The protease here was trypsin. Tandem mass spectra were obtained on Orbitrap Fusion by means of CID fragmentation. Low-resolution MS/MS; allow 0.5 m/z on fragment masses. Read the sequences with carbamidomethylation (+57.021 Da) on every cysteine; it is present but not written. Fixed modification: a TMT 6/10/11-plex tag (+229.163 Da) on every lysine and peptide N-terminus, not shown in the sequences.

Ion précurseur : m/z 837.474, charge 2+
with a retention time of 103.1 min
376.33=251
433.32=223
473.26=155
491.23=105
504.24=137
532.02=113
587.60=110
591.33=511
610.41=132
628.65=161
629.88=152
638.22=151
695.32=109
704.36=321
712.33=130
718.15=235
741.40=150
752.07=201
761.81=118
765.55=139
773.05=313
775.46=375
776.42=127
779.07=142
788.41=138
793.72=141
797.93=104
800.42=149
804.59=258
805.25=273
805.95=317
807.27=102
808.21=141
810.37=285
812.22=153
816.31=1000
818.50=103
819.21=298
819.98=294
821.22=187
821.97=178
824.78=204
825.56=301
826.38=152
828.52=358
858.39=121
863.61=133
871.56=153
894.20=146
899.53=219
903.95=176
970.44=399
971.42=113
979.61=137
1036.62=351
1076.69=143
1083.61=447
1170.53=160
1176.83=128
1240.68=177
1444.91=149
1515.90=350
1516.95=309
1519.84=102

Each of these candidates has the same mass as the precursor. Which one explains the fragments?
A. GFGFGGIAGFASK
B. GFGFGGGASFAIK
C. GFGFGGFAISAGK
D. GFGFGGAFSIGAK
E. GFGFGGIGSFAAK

C. The b and y ion matches total 8 for A, 9 for B, 17 for C, 12 for D and 8 for E.

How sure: high
Fragment annotation:
y1 +K: 376.33
y2 +G: 433.32
y3 +A: 504.24
y4 +S: 591.33
y5 +I: 704.36
y6 +A: 775.46
y8 +GF: 979.61
y9 +G: 1036.62
y11 +GF: 1240.68
b3 +GFG: 491.23
b4 +F: 638.22
b5 +G: 695.32
b7 +GF: 899.53
b8 +A: 970.44
b9 +I: 1083.61
b10 +S: 1170.53
b3-H2O: 473.26
a4: 610.41
precursor-H2O++: 828.52
y6 isotope: 776.42
b8 isotope: 971.42